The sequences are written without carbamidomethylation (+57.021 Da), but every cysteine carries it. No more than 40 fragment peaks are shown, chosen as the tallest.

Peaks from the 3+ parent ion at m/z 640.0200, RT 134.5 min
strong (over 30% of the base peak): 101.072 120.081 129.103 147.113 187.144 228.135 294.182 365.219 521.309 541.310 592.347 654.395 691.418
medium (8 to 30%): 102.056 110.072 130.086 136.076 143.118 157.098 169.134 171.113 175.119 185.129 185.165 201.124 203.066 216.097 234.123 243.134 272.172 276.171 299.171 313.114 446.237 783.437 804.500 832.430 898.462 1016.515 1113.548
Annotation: y1 +K (147.113) | y2 +F (294.182) | y3 +A (365.219) | y5 +GV (521.309) | y6 +A (592.347) | y7 +V (691.418) | y8 +L (804.500) | b6 (541.310) | b7 +L (654.395) | b8 +E (783.437) | b9 +D (898.462) | b11 +SQ (1113.548) | y1-H2O (129.103) | y1-NH3 (130.086) | y2-H2O (276.171) | internal VA-CO (143.118) | internal GV (157.098) | internal VA (171.113) | internal AL (185.129) | internal DS (203.066) | internal SQ (216.097) | internal VQ (228.135) | internal LE (243.134) | internal GGAL (299.171) | imm(Q) (101.072) | imm(E) (102.056) | imm(F) (120.081)
Proposed sequence: KVQGGALEDSQLVAGVAFK isolated at M+1, probability 0.90
Mods: none
Formula: C85H141N23O27
Species: Homo sapiens
Measured neutral mass: 1917.038 Da (M+1 peak)

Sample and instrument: The sample was taken from Homo sapiens. Recorded for this sample: material: peripheral blood mononuclear cells; treatment: inflammatory stimulation; extract: cytoplasmic protein fraction; method: Q Exactive, shotgun LC-MS/MS. The digest was prepared with trypsin. The peptide ions were fragmented by HCD.